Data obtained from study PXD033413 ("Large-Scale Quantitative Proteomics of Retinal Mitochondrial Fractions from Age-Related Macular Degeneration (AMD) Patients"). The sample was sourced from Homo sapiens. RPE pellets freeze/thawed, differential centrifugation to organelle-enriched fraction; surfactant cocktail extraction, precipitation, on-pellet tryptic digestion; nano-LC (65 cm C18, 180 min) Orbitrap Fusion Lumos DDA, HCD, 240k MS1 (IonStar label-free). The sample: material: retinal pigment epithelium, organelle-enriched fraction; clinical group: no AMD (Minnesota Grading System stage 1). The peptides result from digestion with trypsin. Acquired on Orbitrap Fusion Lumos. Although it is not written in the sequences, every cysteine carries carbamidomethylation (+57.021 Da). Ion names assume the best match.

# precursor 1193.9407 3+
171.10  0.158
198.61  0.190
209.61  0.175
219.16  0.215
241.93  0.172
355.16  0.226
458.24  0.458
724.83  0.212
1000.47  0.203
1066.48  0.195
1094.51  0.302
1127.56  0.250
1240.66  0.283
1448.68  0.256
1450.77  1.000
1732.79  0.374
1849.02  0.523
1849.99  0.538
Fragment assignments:
m/z 355.16: internal-PEQ
m/z 458.24: y4
m/z 724.83: b14++
m/z 1000.47: b20-NH3++
m/z 1094.51: b11
m/z 1127.56: y10
m/z 1240.66: y11
m/z 1448.68: b14
m/z 1450.77: y13
m/z 1849.02: y17
What it could be:
1. ARDPAPCPASAPEQPSVPTSLPLIAEVEQLPEGR | toss-up, 60%
2. something unlisted | toss-up, 40%
Observed mass: 3578.800 Da